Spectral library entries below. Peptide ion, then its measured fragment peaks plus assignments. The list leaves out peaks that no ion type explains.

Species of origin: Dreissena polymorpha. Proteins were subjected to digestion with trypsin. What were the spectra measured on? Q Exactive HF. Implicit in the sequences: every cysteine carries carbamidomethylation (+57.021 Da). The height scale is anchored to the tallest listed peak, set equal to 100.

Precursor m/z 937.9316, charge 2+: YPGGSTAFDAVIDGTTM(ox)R
136.075 55 Y immonium
175.119 43 y1
212.103 54 int. PGG
233.128 45 a2
261.123 37 b2
299.134 27 int. PGGS
375.165 23 b4
471.223 25 int. PGGSTA
517.273 100 y5-CH4SO
581.270 83 y5
632.299 30 y6-CH4SO
696.304 14 y6
745.385 46 y7-CH4SO
792.352 24 y7-NH3
809.380 34 y7
844.453 29 y8-CH4SO
915.485 78 y9-CH4SO
979.486 29 y9
1094.513 35 y10
1177.582 92 y11-CH4SO
1241.580 39 y11
1312.617 14 y12
1349.658 24 y13-CH4SO
1493.728 14 y15-CH4SO
1550.743 51 y16-CH4SO
Reliability: 99%

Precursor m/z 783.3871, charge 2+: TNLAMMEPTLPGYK
129.102 46 y1-H2O
136.076 85 Y immonium
147.112 8 y1
155.082 8 int. PG
187.144 53 int. TL-CO
211.145 5 int. LP
215.139 22 int. TL
216.098 79 b2
228.135 8 int. NL
312.153 6 b3-NH3
329.181 37 b3
464.250 100 y4
577.328 6 y5
775.436 43 y7
904.474 7 y8
1035.514 10 y9
1166.576 17 y10
1237.602 7 y11
Reliability: 99%